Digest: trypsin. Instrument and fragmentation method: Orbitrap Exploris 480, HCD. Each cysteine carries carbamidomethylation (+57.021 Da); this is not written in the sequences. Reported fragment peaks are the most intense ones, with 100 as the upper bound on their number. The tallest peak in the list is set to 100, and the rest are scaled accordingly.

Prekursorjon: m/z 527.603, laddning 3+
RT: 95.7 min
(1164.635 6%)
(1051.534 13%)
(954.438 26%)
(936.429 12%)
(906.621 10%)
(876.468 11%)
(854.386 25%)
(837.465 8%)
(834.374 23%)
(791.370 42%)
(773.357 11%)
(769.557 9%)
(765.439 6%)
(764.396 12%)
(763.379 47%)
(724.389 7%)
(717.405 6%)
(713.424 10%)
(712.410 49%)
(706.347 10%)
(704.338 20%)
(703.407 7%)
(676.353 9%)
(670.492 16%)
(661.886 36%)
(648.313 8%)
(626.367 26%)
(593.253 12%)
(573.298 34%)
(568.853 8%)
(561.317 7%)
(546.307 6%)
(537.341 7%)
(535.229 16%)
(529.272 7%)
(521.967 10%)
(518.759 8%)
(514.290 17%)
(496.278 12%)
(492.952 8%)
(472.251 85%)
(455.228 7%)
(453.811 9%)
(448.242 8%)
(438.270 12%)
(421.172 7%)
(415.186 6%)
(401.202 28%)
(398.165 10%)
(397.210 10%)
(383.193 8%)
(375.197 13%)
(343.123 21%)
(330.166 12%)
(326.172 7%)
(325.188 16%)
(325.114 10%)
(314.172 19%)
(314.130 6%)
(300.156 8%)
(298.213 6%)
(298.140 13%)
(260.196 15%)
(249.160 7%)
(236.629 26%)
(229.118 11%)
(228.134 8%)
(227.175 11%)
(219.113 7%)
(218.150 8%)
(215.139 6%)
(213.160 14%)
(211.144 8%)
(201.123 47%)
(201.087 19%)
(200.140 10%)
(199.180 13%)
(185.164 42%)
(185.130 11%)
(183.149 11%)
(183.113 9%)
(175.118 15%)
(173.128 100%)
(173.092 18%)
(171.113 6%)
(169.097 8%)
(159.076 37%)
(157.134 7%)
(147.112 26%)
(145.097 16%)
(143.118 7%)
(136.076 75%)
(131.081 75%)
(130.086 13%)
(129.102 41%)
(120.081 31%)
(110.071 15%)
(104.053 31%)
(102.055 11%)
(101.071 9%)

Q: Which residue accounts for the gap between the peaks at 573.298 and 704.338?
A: Peak-to-peak difference 131.040; matches methionine (M), residue mass 131.040.

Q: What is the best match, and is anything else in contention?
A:
1) SIEAIIYSMTPAER	99%

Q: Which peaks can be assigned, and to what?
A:
E immonium: 102.055
M immonium: 104.053
Y immonium: 136.076
a2: 173.128
y1: 175.118
b2-H2O: 183.113
b2: 201.123
y4++: 236.629
internal PAE: 298.140
internal AII: 298.213
internal IEA: 314.172
b3: 330.166
y3: 375.197
b4-H2O: 383.193
b4: 401.202
y4-NH3: 455.228
y4: 472.251
b5-H2O: 496.278
b5: 514.290
y5: 573.298
y6: 704.338
y7-H2O: 773.357
y7: 791.370
y8-H2O: 936.429
y8: 954.438

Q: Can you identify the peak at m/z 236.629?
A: The signal at m/z 236.629 corresponds to y4++, namely the last 4 residues (PAER), charge 2+.